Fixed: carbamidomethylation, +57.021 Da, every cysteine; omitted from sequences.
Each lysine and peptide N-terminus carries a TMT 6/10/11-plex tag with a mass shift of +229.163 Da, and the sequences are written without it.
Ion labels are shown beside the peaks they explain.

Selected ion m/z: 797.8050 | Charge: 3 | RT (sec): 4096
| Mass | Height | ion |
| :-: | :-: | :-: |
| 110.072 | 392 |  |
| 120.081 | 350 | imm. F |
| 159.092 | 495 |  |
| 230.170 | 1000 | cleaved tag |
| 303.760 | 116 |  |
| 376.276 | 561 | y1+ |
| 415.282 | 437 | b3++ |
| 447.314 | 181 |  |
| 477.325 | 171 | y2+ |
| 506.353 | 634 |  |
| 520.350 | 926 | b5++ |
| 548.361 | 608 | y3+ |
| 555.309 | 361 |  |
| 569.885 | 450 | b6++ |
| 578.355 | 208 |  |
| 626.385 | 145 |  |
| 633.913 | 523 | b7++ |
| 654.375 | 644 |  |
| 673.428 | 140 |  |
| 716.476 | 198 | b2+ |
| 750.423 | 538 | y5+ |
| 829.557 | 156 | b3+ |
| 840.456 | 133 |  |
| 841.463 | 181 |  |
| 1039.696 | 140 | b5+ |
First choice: EKLPLVQFEVSDATK, confident
Modifications: only the fixed ones
Elemental formula: C101[13C]12H186N21[15N]3O31
Share of listed intensity explained: 63%
Bonds covered: 9 of 14
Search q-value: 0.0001
From protein: phosphoethanolamine N-methyltransferase (pmt, A0A8M9QB56)
Taxon: Danio rerio
Order not fixed by the main ion series: E1-K2, P4-L5, F8-V10, S11-D12
Further peaks fit a co-eluting peptide: GGPNVWFVSNIDGTHMAK, charge 3, m/z 796.75; its peaks: y2+ = 447.314, b4+ = 555.309, y3+ = 578.355, b5+ = 654.375, b6+ = 840.456

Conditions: The sample was prepared from Danio rerio. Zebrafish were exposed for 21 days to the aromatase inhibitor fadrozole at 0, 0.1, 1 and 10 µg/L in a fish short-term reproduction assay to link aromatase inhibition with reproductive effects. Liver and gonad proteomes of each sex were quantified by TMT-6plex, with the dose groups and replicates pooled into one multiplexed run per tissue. The protein sample was treated with trypsin for digestion. Source instrument: Q Exactive.